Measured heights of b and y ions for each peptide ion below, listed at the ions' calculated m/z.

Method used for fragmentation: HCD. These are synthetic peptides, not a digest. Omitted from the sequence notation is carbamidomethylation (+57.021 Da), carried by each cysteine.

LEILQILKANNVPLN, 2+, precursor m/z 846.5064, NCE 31
moz=133.061; intensity=4.00; ion=y(1)
moz=243.134; intensity=21.00; ion=b(2)
moz=246.145; intensity=11.00; ion=y(2)
moz=343.198; intensity=100.00; ion=y(3)
moz=356.218; intensity=18.99; ion=b(3)
moz=442.266; intensity=4.00; ion=y(4)
moz=469.302; intensity=8.00; ion=b(4)
moz=568.856; intensity=1.00; ion=b(10)++
moz=597.361; intensity=15.00; ion=b(5)
moz=625.877; intensity=4.00; ion=b(11)++
moz=675.411; intensity=3.00; ion=b(12)++
moz=710.445; intensity=17.00; ion=b(6)
moz=823.529; intensity=6.00; ion=b(7)
moz=869.484; intensity=4.00; ion=y(8)
moz=951.624; intensity=1.00; ion=b(8)
moz=982.568; intensity=6.00; ion=y(9)
moz=1022.661; intensity=4.00; ion=b(9)
moz=1095.652; intensity=4.00; ion=y(10)
moz=1136.704; intensity=4.00; ion=b(10)
moz=1223.711; intensity=3.00; ion=y(11)
moz=1250.747; intensity=7.00; ion=b(11)
moz=1349.815; intensity=16.00; ion=b(12)

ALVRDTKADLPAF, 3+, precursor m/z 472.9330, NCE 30
moz=166.086; intensity=100.00; ion=y(1)
moz=185.128; intensity=8.00; ion=b(2)
moz=237.123; intensity=5.00; ion=y(2)
moz=334.176; intensity=5.00; ion=y(3)
moz=392.737; intensity=1.00; ion=b(7)++
moz=428.256; intensity=7.00; ion=b(8)++
moz=440.298; intensity=3.00; ion=b(4)
moz=485.769; intensity=17.00; ion=b(9)++
moz=542.311; intensity=36.01; ion=b(10)++
moz=555.325; intensity=12.00; ion=b(5)
moz=590.838; intensity=3.00; ion=b(11)++
moz=616.835; intensity=1.00; ion=y(11)++
moz=626.356; intensity=9.00; ion=b(12)++
moz=656.373; intensity=6.00; ion=b(6)
moz=784.468; intensity=3.00; ion=b(7)
moz=855.505; intensity=4.00; ion=b(8)
moz=970.532; intensity=6.00; ion=b(9)
moz=1083.616; intensity=2.00; ion=b(10)

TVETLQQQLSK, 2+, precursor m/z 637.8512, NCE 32
moz=147.113; intensity=10.00; ion=y(1)
moz=201.123; intensity=100.00; ion=b(2)
moz=234.145; intensity=34.01; ion=y(2)
moz=302.177; intensity=1.00; ion=y(5)++
moz=330.166; intensity=18.99; ion=b(3)
moz=347.229; intensity=16.00; ion=y(3)
moz=366.206; intensity=1.00; ion=y(6)++
moz=422.748; intensity=3.00; ion=y(7)++
moz=431.214; intensity=10.00; ion=b(4)
moz=475.287; intensity=20.00; ion=y(4)
moz=544.298; intensity=2.00; ion=b(5)
moz=587.327; intensity=3.00; ion=y(10)++
moz=603.346; intensity=27.00; ion=y(5)
moz=672.356; intensity=1.00; ion=b(6)
moz=731.405; intensity=36.01; ion=y(6)
moz=800.415; intensity=1.00; ion=b(7)
moz=844.489; intensity=24.00; ion=y(7)
moz=945.536; intensity=37.99; ion=y(8)
moz=1074.579; intensity=66.02; ion=y(9)

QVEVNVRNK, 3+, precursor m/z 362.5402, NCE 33
moz=147.113; intensity=92.68; ion=y(1)
moz=258.666; intensity=9.75; ion=y(4)++
moz=261.156; intensity=17.08; ion=y(2)
moz=315.688; intensity=29.27; ion=y(5)++
moz=365.222; intensity=12.19; ion=y(6)++
moz=417.257; intensity=34.16; ion=y(3)
moz=429.743; intensity=7.32; ion=y(7)++
moz=516.325; intensity=39.01; ion=y(4)
moz=630.368; intensity=100.00; ion=y(5)
moz=729.437; intensity=24.39; ion=y(6)
moz=858.479; intensity=9.75; ion=y(7)

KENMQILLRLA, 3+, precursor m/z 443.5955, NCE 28
moz=203.139; intensity=3.00; ion=y(2)
moz=236.666; intensity=2.00; ion=y(4)++
moz=258.145; intensity=2.00; ion=b(2)
moz=293.208; intensity=10.00; ion=y(5)++
moz=316.147; intensity=10.00; ion=b(5)++
moz=349.750; intensity=1.00; ion=y(6)++
moz=359.240; intensity=12.00; ion=y(3)
moz=372.188; intensity=13.00; ion=b(3)
moz=372.689; intensity=2.00; ion=b(6)++
moz=472.324; intensity=89.99; ion=y(4)
moz=503.228; intensity=18.01; ion=b(4)
moz=563.824; intensity=3.00; ion=b(9)++
moz=585.408; intensity=100.00; ion=y(5)
moz=631.287; intensity=37.99; ion=b(5)
moz=698.492; intensity=35.01; ion=y(6)
moz=744.371; intensity=26.00; ion=b(6)
moz=826.551; intensity=1.00; ion=y(7)
moz=857.455; intensity=2.00; ion=b(7)